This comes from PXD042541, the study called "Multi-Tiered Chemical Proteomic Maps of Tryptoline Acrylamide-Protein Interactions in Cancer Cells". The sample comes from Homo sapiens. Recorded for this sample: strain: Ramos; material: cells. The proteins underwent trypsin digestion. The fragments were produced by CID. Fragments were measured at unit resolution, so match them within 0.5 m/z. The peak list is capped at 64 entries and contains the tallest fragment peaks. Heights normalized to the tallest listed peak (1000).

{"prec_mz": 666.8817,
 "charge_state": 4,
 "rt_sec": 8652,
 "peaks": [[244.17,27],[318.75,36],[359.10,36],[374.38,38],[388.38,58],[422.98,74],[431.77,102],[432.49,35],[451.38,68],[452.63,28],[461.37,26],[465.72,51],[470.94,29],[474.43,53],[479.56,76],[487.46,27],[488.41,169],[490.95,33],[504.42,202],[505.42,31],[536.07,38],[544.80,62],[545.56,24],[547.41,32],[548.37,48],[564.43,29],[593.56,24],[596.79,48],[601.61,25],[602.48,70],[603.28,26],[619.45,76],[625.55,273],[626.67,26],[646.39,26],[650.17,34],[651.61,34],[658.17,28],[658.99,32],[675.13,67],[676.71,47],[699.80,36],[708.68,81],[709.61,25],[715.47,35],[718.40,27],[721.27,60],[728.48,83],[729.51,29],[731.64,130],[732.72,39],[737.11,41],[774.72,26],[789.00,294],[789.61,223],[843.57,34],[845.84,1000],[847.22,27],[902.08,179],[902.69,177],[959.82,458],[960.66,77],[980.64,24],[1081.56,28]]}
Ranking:
- AK[+304.2071]DQDILDLVGVLHDPETLLR (high, 99%)
PTMs: a TMTpro tag on K2 | Chemical formula: C112[13C]7H199N29[15N]2O37 | Precursor mass error: +5.9 ppm | Matched intensity: 60% | Backbone bonds with an ion: 13 of 20 | Protein match: Porphobilinogen deaminase (HMBS, P08397) | Position in protein: 226-246 | Neutral mass: 2663.498 Da
Peak assignments: y6 728.48, y7 843.57, y8 980.64, y11 2+ 625.55, y12 2+ 675.13, y13 2+ 731.64, y14 2+ 789.00, y15 2+ 845.84, y16 2+ 902.08, y17 2+ 959.82, b2 504.42, b3 619.45, b5 2+ 431.77, b10 2+ 708.68, b11 2+ 737.11, b6 2+ or y13 3+ 488.41, b2 isotope 505.42